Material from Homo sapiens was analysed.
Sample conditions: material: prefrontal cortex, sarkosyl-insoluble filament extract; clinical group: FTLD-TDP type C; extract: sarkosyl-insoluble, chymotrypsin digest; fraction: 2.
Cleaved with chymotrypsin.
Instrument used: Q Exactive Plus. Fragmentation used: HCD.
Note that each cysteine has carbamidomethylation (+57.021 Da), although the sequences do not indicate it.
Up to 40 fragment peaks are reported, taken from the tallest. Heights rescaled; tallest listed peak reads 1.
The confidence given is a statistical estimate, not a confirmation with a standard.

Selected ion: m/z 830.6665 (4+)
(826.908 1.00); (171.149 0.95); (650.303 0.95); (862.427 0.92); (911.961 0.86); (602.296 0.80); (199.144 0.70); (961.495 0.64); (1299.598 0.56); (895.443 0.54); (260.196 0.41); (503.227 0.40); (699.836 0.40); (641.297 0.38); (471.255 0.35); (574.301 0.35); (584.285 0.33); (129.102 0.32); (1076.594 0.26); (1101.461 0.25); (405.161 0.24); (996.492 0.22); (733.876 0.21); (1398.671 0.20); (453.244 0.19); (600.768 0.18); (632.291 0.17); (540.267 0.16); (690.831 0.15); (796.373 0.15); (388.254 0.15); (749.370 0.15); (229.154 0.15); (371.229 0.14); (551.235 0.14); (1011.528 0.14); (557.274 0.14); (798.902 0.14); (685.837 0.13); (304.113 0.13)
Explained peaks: 260.196 y2; 388.254 y3; 1076.594 y10; 733.876 y13^2; 826.908 y15^2; 862.427 y16^2; 911.961 y17^2; 961.495 y18^2; 199.144 b2; 371.229 b4; 796.373 b8; 895.443 b9; 996.492 b10; 1299.598 b13; 650.303 b13^2; 1398.671 b14; 699.836 b14^2; 749.370 b15^2; 798.902 b16^2; 540.267 b11-18^2; 641.297 b13-18^2; 690.831 b14-18^2; 171.149 a2; 304.113 internal TSD; 405.161 internal TTSD
Call: VVTAAHCGVTTSDVVVAGEFDQGSSSEKIQKL (very likely)
Bonds covered: 14 of 31
Organism: Bos taurus
Order taken from the database: T3-A4, A5-G8, T11-D13, G18-E19, F20-Q22, G23-I29, K31-L32